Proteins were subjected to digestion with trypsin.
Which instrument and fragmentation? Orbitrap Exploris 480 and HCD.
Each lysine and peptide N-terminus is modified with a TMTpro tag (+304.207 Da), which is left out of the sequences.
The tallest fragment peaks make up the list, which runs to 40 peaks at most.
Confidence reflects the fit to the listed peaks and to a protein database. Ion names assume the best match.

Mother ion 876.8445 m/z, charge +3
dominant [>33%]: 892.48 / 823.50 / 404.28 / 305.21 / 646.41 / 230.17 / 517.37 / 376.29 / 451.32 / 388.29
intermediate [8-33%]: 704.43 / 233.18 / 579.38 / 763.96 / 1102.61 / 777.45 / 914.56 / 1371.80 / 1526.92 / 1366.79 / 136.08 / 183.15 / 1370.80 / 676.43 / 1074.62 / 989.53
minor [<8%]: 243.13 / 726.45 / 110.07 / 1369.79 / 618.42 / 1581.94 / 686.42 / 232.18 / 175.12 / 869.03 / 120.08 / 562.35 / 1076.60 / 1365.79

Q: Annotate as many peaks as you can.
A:
ion	m/z
y1	451.32
y2	579.38
y3	726.45
y4	823.50
y8	1526.92
y8++	763.96
y10++	869.03
b1	404.28
b2	517.37
b3	646.41
b4	777.45
b5	892.48
b6	989.53
b7	1102.61
y2-NH3	562.35
a1	376.29
a3	618.42
a7	1074.62
int LE	243.13
int PSSK	704.43
int PLPSSK	914.56
imm(F)	120.08
intact tag	305.21

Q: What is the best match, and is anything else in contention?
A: VLEMDPLPSSKPFQK
Confidence: 99%

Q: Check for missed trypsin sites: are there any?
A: No missed sites.